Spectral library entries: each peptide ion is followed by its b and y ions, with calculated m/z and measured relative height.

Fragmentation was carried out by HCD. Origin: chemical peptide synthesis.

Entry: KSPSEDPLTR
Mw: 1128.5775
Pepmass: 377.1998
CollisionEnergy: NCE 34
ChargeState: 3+
peak_list:
  - [157.097, 8, "b_3++"]
  - [175.119, 58, "y_1"]
  - [216.134, 9, "b_2"]
  - [243.655, 73, "y_4++"]
  - [276.167, 57, "y_2"]
  - [301.169, 2, "y_5++"]
  - [313.187, 5, "b_3"]
  - [389.251, 72, "y_3"]
  - [400.219, 12, "b_4"]
  - [486.303, 100, "y_4"]
  - [529.262, 11, "b_5"]
  - [601.330, 4, "y_5"]
  - [644.289, 13, "b_6"]

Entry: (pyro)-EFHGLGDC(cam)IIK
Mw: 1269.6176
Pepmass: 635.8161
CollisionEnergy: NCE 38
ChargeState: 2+
peak_list:
  - [147.113, 81, "y_1"]
  - [259.108, 2, "b_2"]
  - [260.197, 51, "y_2"]
  - [312.150, 3, "b_6++"]
  - [369.664, 14, "b_7++"]
  - [373.281, 8, "y_3"]
  - [396.167, 95, "b_3"]
  - [438.236, 2, "y_8++"]
  - [449.679, 2, "b_8++"]
  - [453.188, 100, "b_4"]
  - [506.766, 14, "y_9++"]
  - [533.312, 17, "y_4"]
  - [566.272, 44, "b_5"]
  - [623.294, 24, "b_6"]
  - [648.339, 3, "y_5"]
  - [705.360, 16, "y_6"]
  - [738.321, 73, "b_7"]
  - [818.444, 7, "y_7"]
  - [875.466, 28, "y_8"]
  - [898.351, 51, "b_8"]
  - [1011.435, 9, "b_9"]
  - [1124.519, 1, "b_10"]

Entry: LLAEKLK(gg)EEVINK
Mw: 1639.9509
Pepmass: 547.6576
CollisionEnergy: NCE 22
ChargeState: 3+
peak_list:
  - [227.175, 20, "b_2"]
  - [261.156, 1, "y_2"]
  - [298.213, 1, "b_3"]
  - [455.790, 1, "b_7++"]
  - [607.859, 2, "y_9++"]
  - [672.380, 7, "y_10++"]
  - [707.899, 100, "y_11++"]
  - [731.393, 1, "y_6"]
  - [764.441, 14, "y_12++"]

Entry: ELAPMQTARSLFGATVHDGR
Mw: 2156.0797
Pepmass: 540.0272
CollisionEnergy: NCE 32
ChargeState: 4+
peak_list:
  - [175.119, 8, "y_1"]
  - [232.140, 59, "y_2"]
  - [242.617, 36, "y_4++"]
  - [243.134, 41, "b_2"]
  - [292.151, 13, "y_5++"]
  - [314.171, 3, "b_3"]
  - [342.675, 17, "y_6++"]
  - [347.167, 26, "y_3"]
  - [378.193, 8, "y_7++"]
  - [387.200, 4, "y_11+++"]
  - [406.704, 13, "y_8++"]
  - [462.913, 7, "y_13+++"]
  - [480.238, 20, "y_9++"]
  - [484.226, 66, "y_4"]
  - [496.595, 18, "y_14+++"]
  - [539.281, 45, "y_15+++"]
  - [582.962, 43, "y_16+++"]
  - [583.295, 79, "y_5"]
  - [615.313, 100, "y_17+++"]
  - [638.992, 21, "y_18+++"]
  - [658.347, 7, "y_12++"]
  - [684.342, 25, "y_6"]
  - [693.865, 13, "y_13++"]
  - [744.389, 43, "y_14++"]
  - [755.379, 7, "y_7"]
  - [808.419, 81, "y_15++"]
  - [812.401, 29, "y_8"]
  - [873.939, 66, "y_16++"]
  - [922.465, 4, "y_17++"]
  - [959.469, 11, "y_9"]

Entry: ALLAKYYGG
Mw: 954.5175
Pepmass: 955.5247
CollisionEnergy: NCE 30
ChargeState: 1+
peak_list:
  - [185.128, 37, "b_2"]
  - [298.213, 100, "b_3"]
  - [369.250, 52, "b_4"]
  - [459.187, 4, "y_4"]
  - [497.345, 18, "b_5"]
  - [587.282, 26, "y_5"]
  - [658.320, 16, "y_6"]
  - [660.408, 91, "b_6"]
  - [771.404, 6, "y_7"]
  - [823.471, 31, "b_7"]
  - [880.493, 8, "b_8"]

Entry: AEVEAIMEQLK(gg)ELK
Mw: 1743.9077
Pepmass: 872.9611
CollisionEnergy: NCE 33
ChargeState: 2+
peak_list:
  - [147.113, 9, "y_1"]
  - [201.087, 73, "b_2"]
  - [260.197, 9, "y_2"]
  - [300.155, 58, "b_3"]
  - [389.239, 10, "y_3"]
  - [429.198, 24, "b_4"]
  - [500.235, 39, "b_5"]
  - [566.805, 3, "y_8++"]
  - [613.319, 16, "b_6"]
  - [623.347, 2, "y_9++"]
  - [631.377, 32, "y_4"]
  - [658.866, 2, "y_10++"]
  - [723.387, 2, "y_11++"]
  - [744.360, 4, "b_7"]
  - [772.921, 3, "y_12++"]
  - [837.443, 1, "y_13++"]
  - [872.520, 22, "y_6"]
  - [873.402, 6, "b_8"]
  - [1001.563, 46, "y_7"]
  - [1132.603, 100, "y_8"]
  - [1245.687, 45, "y_9"]
  - [1316.724, 34, "y_10"]
  - [1445.767, 21, "y_11"]
  - [1544.835, 4, "y_12"]